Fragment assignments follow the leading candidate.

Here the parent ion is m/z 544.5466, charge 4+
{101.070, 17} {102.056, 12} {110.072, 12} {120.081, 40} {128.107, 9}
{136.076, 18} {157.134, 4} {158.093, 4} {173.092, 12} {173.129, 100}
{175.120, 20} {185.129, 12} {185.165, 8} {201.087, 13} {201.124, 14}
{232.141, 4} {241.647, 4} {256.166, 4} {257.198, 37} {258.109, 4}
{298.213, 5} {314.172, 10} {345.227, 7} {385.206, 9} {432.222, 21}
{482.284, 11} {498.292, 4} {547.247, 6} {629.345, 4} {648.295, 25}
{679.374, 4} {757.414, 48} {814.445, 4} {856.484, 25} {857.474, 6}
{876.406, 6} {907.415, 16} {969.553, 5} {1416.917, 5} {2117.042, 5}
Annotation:
  173.129 a2
  757.414 y7
  120.081 F immonium
  856.484 y8
  175.120 y1
  136.076 Y immonium
  101.070 Q immonium
  201.124 b2
  110.072 H immonium
  482.284 y4
  314.172 b6-NH3++
  345.227 y3
  969.553 y9
  232.141 y2
  629.345 y5
  241.647 y4++
  158.093 y1-NH3
Peptide candidates:
#1 TVDSLKGQYDVLVGAFHLGR (good)
Formula: C98H155N27O29 | Calculated monoisotopic mass: 2174.1484 Da | Error: +4.1 ppm | Intensity explained: 60% | Backbone bonds with an ion: 9 of 19 | Source protein: 5'-nucleotidase, C-terminal domain protein (Modular protein) (FUT82_02800, A0A0B7GW18) | Observed mass: 2174.157 Da
Likely also present: AEIALLAADLTDQER (3+, m/z 543.62): b2 201.087, b4 385.206, y3 432.222, b5 498.292, y4 547.247, y5 648.295, y7 876.406

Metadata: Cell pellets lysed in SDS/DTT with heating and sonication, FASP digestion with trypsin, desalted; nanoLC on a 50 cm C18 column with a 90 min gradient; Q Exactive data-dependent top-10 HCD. Sample details: material: cell pellet. Enzymatic digestion was performed using trypsin. Source instrument: Q Exactive.